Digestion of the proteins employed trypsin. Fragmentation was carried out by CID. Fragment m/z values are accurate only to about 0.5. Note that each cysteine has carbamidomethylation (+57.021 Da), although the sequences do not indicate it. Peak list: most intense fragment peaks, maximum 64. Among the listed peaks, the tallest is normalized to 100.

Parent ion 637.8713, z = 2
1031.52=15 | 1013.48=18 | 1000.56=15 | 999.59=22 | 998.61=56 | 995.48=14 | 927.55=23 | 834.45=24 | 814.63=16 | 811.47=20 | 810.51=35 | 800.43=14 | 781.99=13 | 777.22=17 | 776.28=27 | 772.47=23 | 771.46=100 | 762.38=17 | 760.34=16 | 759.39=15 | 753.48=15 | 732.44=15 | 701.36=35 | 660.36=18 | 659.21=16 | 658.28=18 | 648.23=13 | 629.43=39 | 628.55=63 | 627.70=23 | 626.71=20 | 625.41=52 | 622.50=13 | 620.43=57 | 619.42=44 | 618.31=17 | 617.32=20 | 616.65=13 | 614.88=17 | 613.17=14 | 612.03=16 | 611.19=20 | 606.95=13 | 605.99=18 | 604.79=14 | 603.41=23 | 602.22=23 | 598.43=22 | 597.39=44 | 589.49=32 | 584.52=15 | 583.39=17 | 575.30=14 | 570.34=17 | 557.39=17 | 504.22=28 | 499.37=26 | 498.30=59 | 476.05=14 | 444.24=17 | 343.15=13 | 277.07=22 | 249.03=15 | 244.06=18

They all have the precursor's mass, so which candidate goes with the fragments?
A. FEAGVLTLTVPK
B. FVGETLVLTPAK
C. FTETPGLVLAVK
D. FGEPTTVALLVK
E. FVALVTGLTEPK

Option: A; peptide: FEAGVLTLTVPK.

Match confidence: 99%
Peaks accounted for: 244.06 is y2+ | 249.03 is a2+ | 277.07 is b2+ | 343.15 is y3+ | 444.24 is y4+ | 504.22 is b5+ | 557.39 is y5+ | 617.32 is b6+ | 628.55 is parent-H2O++ | 658.28 is y6+ | 753.48 is y7-H2O+ | 771.46 is y7+ | 772.47 is y7+ iso1 | 927.55 is y9+ | 998.61 is y10+ | 999.59 is y10+ iso1 | 1013.48 is b10-H2O+ | 1031.52 is b10+